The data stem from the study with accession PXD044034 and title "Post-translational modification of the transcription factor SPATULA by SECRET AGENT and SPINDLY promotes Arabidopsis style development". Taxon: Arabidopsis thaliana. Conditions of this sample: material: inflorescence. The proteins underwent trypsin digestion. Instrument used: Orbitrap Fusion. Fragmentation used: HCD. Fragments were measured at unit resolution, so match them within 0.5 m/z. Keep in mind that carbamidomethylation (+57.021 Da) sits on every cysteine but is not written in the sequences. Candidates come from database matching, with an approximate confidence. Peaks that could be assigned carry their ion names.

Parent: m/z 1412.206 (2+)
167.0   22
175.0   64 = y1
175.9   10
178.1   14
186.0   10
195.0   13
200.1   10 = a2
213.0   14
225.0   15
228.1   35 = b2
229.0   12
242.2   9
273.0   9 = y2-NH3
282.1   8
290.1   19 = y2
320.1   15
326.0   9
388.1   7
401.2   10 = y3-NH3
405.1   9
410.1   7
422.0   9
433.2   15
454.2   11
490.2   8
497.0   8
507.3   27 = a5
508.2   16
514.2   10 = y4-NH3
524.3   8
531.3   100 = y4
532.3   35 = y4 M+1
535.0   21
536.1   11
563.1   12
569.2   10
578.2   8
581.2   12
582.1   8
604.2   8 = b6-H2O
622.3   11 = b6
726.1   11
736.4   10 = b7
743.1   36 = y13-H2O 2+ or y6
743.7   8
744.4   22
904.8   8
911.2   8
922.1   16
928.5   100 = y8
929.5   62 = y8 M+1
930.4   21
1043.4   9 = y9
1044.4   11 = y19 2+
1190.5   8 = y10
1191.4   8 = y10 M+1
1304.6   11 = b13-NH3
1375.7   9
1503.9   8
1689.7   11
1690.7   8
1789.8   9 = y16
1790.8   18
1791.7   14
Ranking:
* LNIGHSNANITGEQALFDGQPDLKDR: 0.90
Formula: C120H191N37O42
Calculated monoisotopic mass: 2822.3947 Da
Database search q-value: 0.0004
Observed mass: 2822.397 Da
Stretches of unproven order: L1-N2, I3-S6, A8-I10, T11-L16, G19-D22, L23-K24